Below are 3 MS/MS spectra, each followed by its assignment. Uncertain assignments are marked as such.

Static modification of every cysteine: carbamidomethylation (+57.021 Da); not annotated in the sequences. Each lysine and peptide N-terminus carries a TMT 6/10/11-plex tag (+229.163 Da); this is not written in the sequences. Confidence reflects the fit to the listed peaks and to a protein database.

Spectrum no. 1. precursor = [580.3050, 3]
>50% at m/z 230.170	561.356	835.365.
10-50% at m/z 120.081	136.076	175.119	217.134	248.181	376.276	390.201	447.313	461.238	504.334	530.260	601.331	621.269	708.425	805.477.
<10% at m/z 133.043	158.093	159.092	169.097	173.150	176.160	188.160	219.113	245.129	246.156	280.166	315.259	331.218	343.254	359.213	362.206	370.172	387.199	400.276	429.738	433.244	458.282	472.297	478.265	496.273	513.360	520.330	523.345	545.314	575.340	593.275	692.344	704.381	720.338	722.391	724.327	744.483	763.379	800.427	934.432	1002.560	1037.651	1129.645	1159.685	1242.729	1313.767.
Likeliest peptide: CACVDVPFGGAK
Reliability: very strong
Competing matches: none in contention
Molecular formula: C70[13C]8H125N17[15N]2O21S2
Peaks accounted for: 120.081 is immonium F | 133.043 is immonium C(cam) | 217.134 is internal PF-CO | 230.170 is whole tag | 245.129 is internal PF | 362.206 is a1 | 376.276 is y1 | 390.201 is b1 | 433.244 is a2 | 447.313 is y2 | 461.238 is b2 | 504.334 is y3 | 561.356 is y4 | 593.275 is a3 | 621.269 is b3 | 692.344 is a4 | 708.425 is y5 | 720.338 is b4 | 805.477 is y6 | 835.365 is b5 | 934.432 is b6

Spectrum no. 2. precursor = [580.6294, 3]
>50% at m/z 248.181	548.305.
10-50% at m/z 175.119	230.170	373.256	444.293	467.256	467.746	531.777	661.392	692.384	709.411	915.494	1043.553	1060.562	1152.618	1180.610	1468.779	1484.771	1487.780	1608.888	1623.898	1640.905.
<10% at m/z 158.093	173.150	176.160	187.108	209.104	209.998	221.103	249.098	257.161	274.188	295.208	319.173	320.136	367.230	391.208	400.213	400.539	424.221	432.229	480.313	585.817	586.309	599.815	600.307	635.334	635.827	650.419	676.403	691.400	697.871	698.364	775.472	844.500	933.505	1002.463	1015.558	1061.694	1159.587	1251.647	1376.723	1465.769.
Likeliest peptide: unknown

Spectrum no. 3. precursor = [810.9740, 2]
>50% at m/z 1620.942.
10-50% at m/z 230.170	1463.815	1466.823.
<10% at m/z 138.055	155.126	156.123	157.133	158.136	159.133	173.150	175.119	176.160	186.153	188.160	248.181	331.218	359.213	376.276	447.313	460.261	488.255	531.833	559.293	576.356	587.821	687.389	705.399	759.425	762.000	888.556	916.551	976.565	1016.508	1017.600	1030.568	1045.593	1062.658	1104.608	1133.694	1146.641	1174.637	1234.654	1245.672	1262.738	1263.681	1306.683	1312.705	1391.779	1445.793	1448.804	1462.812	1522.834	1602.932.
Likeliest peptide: EEAEKEAK
Reliability: weak
Competing matches: EEAKEEAK, very weak
Two adjacent residues could be the other way round.
Peaks accounted for (first sequence): 230.170 is whole tag | 331.218 is a1 | 359.213 is b1 | 376.276 is y1 | 447.313 is y2 | 460.261 is a2 | 488.255 is b2 | 531.833 is y5++ | 559.293 is b3 | 576.356 is y3 | 587.821 is b6++ | 1017.600 is a5 | 1045.593 is b5 | 1062.658 is y5 | 1133.694 is y6 | 1146.641 is a6 | 1174.637 is b6 | 1245.672 is b7 | 1262.738 is y7 | 1620.942 is p

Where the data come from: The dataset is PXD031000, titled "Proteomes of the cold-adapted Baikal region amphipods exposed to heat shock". Protease for the digest: trypsin. Measured on Q Exactive. Fragment m/z values are singly charged equivalents where a charge could be assigned, and as recorded otherwise.